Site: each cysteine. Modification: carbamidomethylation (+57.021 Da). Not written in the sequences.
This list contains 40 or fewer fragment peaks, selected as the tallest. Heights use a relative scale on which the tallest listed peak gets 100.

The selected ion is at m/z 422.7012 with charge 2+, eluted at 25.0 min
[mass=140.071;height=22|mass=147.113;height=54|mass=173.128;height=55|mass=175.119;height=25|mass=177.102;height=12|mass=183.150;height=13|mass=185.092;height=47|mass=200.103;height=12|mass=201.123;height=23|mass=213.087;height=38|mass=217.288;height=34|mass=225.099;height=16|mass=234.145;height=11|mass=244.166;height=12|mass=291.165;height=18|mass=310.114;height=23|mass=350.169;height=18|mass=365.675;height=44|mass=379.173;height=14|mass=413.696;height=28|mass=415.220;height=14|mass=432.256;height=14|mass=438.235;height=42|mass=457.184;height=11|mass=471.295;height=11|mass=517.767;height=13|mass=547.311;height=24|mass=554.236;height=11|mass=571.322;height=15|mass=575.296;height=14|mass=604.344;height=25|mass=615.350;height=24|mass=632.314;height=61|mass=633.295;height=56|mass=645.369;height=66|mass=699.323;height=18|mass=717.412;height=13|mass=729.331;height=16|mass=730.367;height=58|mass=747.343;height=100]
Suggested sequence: PDGHFGSK
Chance of being right: 0.99
PTMs: none | Explained intensity: 42% | From protein: NPL4 homolog, ubiquitin recognition factor (NPLOC4, F1N7U2) | Position in protein: 402-409 | Measured neutral mass: 843.388 Da | Order not shown by the fragments: none
Fragment annotation:
y1: 147.113
a2: 185.092
b2: 213.087
y2: 234.145
y3: 291.165
internal-DGH: 310.114
precursor-H2O++: 413.696
y4: 438.235
internal-DGHF: 457.184
b5: 554.236
y5: 575.296
y6: 632.314
y7-H2O: 729.331
y7: 747.343

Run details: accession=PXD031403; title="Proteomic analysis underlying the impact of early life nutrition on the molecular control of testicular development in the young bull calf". Sample source (organism): Bos taurus. The digest was prepared with trypsin. Acquired on Q Exactive with HCD.